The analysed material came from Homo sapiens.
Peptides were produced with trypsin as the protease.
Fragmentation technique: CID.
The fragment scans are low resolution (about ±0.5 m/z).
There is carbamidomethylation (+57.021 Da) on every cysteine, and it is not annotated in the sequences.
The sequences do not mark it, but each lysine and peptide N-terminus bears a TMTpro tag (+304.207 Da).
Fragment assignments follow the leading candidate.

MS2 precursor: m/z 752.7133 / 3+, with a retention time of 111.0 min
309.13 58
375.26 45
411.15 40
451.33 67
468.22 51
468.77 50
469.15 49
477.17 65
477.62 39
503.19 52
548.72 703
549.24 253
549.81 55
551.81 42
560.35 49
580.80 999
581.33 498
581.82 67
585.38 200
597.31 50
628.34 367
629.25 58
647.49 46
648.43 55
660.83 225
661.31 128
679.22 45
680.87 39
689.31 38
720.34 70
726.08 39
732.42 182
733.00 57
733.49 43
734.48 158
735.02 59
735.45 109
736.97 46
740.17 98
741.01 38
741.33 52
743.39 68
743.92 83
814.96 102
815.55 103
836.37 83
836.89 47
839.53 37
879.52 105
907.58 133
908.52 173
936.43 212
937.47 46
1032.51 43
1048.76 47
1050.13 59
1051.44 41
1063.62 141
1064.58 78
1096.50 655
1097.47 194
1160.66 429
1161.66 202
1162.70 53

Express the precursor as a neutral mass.
The calculation (m/z − 1.00728) × 3 returns 2255.118 Da.

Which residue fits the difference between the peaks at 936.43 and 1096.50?
Gap: 160.07 | Match: cysteine (C) with carbamidomethylation | Residue mass: 160.03

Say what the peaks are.
y3	375.26
b1	468.22
b6^2	548.72
y10^2	580.80
y5	585.38
b2	628.34
b2 isotope	629.25
y11^2	660.83
b9^2	689.31
y6	732.42
y14^2	814.96
b11^2	836.37
y7	879.52
a5	908.52
b5	936.43
b5 isotope	937.47
b15-H2O^2	1032.51
y9	1063.62
y9 isotope	1064.58
b6	1096.50
b6 isotope	1097.47
y10	1160.66
y10 isotope	1161.66

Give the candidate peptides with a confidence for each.
YCPPNCPPSFFPITVR, probability 99%

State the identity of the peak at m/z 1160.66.
m/z 1160.66, ion y10, the last 10 residues (PPSFFPITVR), charge 1+.

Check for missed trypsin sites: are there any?
No, none.

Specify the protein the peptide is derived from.
LIM domain kinase 1 (LIMK1, P53667), residues 570 to 585.

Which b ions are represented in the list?
b1, b2, b5, b6, b9 and b11.